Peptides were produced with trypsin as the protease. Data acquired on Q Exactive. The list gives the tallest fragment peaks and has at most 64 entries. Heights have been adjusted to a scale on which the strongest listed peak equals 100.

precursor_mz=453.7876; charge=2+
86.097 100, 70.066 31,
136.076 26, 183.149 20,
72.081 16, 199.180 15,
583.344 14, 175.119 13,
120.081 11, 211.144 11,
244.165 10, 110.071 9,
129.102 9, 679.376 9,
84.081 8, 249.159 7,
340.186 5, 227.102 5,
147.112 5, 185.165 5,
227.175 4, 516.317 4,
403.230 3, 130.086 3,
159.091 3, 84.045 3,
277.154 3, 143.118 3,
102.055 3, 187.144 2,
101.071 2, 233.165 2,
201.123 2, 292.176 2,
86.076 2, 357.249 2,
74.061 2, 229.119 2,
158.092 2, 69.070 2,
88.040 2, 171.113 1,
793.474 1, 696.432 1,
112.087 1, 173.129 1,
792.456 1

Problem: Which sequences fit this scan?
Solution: {"LPIPELPK": "99%"}

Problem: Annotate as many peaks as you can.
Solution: y1 at 147.112 | y2 at 244.165 | y3 at 357.249 | y5 at 583.344 | y5(2+) at 292.176 | y6 at 696.432 | y7 at 793.474 | b2 at 211.144 | y1-H2O at 129.102 | y1-NH3 at 130.086 | a2 at 183.149 | PE internal at 227.102 | IPE internal at 340.186 | immonium P at 70.066 | immonium E-H2O at 84.045 | immonium K-NH3 at 84.081 | immonium L/I at 86.097 | immonium E at 102.055

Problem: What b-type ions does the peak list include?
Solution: b2.

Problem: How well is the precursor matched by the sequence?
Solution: The calculated m/z equals 453.7866; accordingly, the error equals +2.3 ppm.

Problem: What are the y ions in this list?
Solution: y1, y2, y3, y5, y6 and y7.